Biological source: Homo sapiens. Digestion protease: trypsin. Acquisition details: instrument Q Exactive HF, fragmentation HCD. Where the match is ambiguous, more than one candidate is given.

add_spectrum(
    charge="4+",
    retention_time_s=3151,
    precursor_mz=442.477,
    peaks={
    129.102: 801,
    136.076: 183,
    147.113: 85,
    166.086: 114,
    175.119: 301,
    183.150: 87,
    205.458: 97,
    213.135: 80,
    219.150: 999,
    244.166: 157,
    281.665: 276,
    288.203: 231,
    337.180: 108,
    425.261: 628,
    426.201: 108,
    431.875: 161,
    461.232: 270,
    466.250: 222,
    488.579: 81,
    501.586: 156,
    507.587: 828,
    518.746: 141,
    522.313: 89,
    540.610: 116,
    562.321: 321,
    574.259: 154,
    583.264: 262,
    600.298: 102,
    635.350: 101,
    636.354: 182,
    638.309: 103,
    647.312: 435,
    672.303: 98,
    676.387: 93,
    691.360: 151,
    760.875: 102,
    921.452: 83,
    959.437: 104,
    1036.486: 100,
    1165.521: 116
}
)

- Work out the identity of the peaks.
  175.119 y(1)
213.135 y(3)(2+)
219.150 a(2)
281.665 y(4)(2+)
288.203 y(2)
337.180 y(5)-H2O(2+)
425.261 y(3)
431.875 y(10)(3+)
461.232 y(7)(2+)
488.579 y(12)(3+)
507.587 y(13)(3+)
518.746 y(8)(2+)
540.610 y(14)(3+)
562.321 y(4)
574.259 y(9)-H2O(2+)
583.264 y(9)(2+)
638.309 y(10)-H2O(2+)
647.312 y(10)(2+)
691.360 y(5)
760.875 y(13)(2+)
921.452 y(7)
1036.486 y(8)
1165.521 y(9)

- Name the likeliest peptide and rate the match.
  FVGGIKEDTEEHHLR (confidence 99%)

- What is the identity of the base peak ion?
  m/z: 219.150 | Ion: a(2) | Description: the first 2 residues (FV), charge 1+, minus CO

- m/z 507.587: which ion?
  Identity of m/z 507.587: y(13)(3+) - the last 13 residues (GGIKEDTEEHHLR), charge 3+.